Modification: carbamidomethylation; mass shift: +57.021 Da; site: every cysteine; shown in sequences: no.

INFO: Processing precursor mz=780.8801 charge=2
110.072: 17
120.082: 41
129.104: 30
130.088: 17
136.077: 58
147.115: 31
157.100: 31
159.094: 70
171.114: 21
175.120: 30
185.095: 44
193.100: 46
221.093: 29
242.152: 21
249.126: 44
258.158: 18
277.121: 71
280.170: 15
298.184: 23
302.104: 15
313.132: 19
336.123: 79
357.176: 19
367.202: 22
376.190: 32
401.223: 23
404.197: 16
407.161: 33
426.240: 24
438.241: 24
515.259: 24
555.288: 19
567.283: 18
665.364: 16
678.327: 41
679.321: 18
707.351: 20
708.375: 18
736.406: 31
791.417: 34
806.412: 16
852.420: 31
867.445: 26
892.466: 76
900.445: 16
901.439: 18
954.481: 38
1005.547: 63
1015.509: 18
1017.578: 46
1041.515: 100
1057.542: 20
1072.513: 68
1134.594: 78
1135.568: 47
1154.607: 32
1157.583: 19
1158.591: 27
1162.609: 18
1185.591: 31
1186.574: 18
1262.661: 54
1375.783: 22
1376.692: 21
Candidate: GYDALSSMANIAGYK
Probability correct: 0.99
Modified residues: none
Elemental formula: C68H105N17O23S
Monoisotopic mass: 1559.7290 Da
Share of listed intensity explained: 30%
Bonds covered: 11 of 14
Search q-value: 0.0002
Protein match: NAD(P) transhydrogenase, mitochondrial (NNT, Q13423)
Taxon: Homo sapiens
Stretches of unproven order: G1-Y2, N10-I11, G13-Y14
Peak identities:
- 129.104: y1-18
- 130.088: y1-17
- 136.077: imm Y
- 147.115: y1
- 193.100: a2
- 221.093: b2
- 242.152: int. IAG
- 336.123: b3
- 367.202: y3
- 407.161: b4
- 438.241: y4
- 665.364: y6
- 736.406: y7
- 867.445: y8
- 954.481: y9
- 1041.515: y10
- 1154.607: y11

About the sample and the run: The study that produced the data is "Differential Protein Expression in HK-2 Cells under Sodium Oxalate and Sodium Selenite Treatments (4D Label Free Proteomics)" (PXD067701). Source species: Homo sapiens. Recorded for this sample: strain: HK-2; material: cells. Enzyme: trypsin. Acquired on Q Exactive with HCD.